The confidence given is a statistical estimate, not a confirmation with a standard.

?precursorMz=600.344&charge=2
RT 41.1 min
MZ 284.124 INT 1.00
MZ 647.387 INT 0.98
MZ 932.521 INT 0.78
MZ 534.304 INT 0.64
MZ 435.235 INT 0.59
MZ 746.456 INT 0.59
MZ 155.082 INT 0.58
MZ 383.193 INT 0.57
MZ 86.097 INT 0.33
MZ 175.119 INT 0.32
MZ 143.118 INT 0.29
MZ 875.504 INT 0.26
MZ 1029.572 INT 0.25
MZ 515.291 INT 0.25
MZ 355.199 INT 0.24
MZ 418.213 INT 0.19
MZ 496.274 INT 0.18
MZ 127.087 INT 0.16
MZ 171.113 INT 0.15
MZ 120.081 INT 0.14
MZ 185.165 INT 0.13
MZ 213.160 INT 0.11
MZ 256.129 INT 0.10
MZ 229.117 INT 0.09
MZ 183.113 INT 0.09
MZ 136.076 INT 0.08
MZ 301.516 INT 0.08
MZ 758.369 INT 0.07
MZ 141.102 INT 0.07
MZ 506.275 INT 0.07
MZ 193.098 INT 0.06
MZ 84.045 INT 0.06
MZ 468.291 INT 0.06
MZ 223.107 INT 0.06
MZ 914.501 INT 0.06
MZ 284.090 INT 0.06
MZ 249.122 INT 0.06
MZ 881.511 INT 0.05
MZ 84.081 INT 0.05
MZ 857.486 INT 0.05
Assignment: VAPGEVIVPYR
Confidence in the match: 99%
Chemical formula: C56H90N14O15 | Calculated monoisotopic mass: 1198.6710 Da | Share of listed intensity explained: 87% | Order taken from the database: V1-A2, P9-Y10
Annotation:
175.12 y(1) +R
435.24 y(3) +PY
534.30 y(4) +V
647.39 y(5) +I
746.46 y(6) +V
875.50 y(7) +E
932.52 y(8) +G
1029.57 y(9) +P
515.29 y(9)^2
171.11 b(2) +VA
418.21 y(3)-17
857.49 y(7)-18
143.12 a(2)
127.09 internal PG-28
155.08 internal PG
185.17 internal VI-28
213.16 internal VI
229.12 internal EV
284.12 internal PGE
383.19 internal PGEV
496.27 internal PGEVI
84.05 E-18 immonium
86.10 L/I immonium
136.08 Y immonium

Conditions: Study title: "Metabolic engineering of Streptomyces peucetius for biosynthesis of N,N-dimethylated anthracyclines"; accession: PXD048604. Sampled organism(s): Streptomyces peucetius subsp. caesius. The peptides come from proteins digested with trypsin. The peptide ions were fragmented by HCD; the mass spectrometer was Q Exactive HF.